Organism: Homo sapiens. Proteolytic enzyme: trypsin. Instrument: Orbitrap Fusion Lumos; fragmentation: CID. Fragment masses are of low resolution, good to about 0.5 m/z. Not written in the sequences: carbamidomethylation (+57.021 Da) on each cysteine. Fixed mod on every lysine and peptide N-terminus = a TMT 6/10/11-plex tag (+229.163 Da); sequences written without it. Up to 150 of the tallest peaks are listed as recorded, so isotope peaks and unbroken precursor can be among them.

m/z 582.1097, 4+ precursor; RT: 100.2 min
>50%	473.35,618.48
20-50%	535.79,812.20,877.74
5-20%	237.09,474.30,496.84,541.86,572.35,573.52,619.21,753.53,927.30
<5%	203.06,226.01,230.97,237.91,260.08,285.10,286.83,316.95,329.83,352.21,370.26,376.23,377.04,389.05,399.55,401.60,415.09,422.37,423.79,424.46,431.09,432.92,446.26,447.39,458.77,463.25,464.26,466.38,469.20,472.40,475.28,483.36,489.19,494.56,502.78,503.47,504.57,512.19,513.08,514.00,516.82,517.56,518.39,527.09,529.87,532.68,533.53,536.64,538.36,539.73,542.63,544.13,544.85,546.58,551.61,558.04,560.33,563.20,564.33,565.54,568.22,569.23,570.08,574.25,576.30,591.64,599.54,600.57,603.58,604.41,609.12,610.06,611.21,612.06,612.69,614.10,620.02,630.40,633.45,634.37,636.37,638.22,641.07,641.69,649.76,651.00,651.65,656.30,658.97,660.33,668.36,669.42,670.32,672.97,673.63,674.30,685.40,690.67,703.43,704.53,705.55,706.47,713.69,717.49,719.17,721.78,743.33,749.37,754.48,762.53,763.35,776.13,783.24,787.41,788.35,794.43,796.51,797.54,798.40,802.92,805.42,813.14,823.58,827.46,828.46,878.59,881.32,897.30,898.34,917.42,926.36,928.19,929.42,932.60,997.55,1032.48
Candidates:
* QDVPKPVLTSVMVPK, near certain
Calculated monoisotopic mass: 2324.4110 Da | Precursor error: -0.6 ppm | Explained intensity: 60% | Protein match: Death-inducer obliterator 1 (DIDO1, Q9BTC0) | Organism: Homo sapiens
Identified fragments: 237.09 y2 2+ or b2 2+, 376.23 y1, 377.04 y1 isotope, 473.35 y2, 474.30 y2 isotope, 514.00 b5 2+, 618.48 y13 3+, 668.36 b8 2+, 669.42 b4, 670.32 b4 isotope, 703.43 y4, 704.53 y4 isotope, 753.53 b10-H2O 2+, 762.53 b10 2+, 812.20 b11 2+, 877.74 y12 2+ or b12 2+, 927.30 y13 2+ or b13 2+